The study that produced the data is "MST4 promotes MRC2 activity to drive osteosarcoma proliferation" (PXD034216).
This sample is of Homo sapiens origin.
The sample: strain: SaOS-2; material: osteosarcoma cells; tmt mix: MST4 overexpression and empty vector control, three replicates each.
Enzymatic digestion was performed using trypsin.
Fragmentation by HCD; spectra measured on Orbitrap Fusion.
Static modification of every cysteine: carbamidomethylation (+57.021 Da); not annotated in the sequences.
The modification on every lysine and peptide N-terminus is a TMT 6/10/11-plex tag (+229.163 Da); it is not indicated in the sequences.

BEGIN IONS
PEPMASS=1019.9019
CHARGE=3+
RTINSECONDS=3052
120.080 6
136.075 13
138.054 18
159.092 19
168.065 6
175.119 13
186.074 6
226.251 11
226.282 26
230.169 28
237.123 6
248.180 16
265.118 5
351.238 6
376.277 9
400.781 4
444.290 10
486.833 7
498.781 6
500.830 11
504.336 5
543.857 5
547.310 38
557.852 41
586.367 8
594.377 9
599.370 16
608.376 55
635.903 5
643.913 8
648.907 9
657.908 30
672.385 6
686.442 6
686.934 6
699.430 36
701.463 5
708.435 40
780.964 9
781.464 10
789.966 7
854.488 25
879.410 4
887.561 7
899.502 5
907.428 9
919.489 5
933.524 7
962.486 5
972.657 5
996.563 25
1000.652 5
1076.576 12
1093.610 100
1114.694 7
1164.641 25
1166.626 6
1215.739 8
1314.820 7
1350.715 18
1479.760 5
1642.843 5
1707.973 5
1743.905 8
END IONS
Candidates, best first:
1. KNVSINTVTYEWAPPVQNQALAR (firm, 99%)
Mods: only the fixed ones; Monoisotopic mass: 3056.6813 Da; Precursor error: +0.8 ppm; Explained intensity: 78%; Cleavages seen: 16 of 22; From protein: Testin (TES, Q9UGI8); Protein positions: 102-124; Organism: Homo sapiens; Measured neutral mass: 3056.684 Da
Fragment assignments:
- y10+, 1093.610
- b7++, 608.376
- b6++, 557.852
- b9++, 708.435
- y10++, 547.310
- b9-H2O++, 699.430
- b8++, 657.908
- tag ion, 230.169
- y11+, 1164.641
- b11++, 854.488
- y9+, 996.563
- W immonium, 159.092
- y12+, 1350.715
- b7-H2O++, 599.370
- Y immonium, 136.075
- y1+, 175.119
- y10-NH3+, 1076.576
- b5++, 500.830
- b4++, 444.290
- b10-NH3++, 781.464
- b8-H2O++, 648.907
- b10-H2O++, 780.964
- b7+, 1215.739
- y15+, 1743.905
- b6+, 1114.694
- b4+, 887.561
- b8+, 1314.820
- b10++, 789.966
- b2++, 351.238
- y6+, 672.385
- y9++, 498.781
- int. TY-CO, 237.123
- y8+, 899.502
- y13+, 1479.760
- b2+, 701.463
- b5+, 1000.652
- y14+, 1642.843
- int. TY, 265.118
- b11+, 1707.973
- a5+, 972.657
- b3++, 400.781